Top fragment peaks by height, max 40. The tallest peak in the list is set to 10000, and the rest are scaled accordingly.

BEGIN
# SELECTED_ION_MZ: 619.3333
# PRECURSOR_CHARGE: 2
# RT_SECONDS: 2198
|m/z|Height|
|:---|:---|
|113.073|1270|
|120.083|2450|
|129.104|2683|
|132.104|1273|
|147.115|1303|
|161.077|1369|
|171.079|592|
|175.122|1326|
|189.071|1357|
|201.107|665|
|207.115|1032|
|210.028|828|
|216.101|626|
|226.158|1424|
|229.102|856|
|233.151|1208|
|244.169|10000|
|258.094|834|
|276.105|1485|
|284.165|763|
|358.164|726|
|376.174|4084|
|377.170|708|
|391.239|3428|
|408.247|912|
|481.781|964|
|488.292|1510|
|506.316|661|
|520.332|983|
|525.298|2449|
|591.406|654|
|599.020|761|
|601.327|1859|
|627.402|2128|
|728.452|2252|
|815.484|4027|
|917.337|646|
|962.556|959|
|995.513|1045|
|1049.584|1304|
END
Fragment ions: 120.083 = imm F | 161.077 = a(2) | 175.122 = y(1) | 189.071 = b(2) | 216.101 = int. TGG | 258.094 = b(3)-H2O | 276.105 = b(3) | 408.247 = y(8)²⁺ | 481.781 = y(9)²⁺ | 525.298 = y(10)²⁺ | 627.402 = y(6) | 728.452 = y(7) | 815.484 = y(8) | 962.556 = y(9) | 1049.584 = y(10)
Ranking: {"GMSFSTGGPIKR": "fairly high, 90%"}
Formula: C53H88N16O16S
Error: +19.0 ppm
Explained intensity: 37%
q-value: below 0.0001
Order not fixed by the main ion series: G1-M2, G7-K11

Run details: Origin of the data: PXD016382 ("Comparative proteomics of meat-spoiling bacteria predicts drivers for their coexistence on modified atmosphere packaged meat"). Digestion: trypsin. The fragmentation method was HCD, and the measurements were made on Q Exactive HF-X.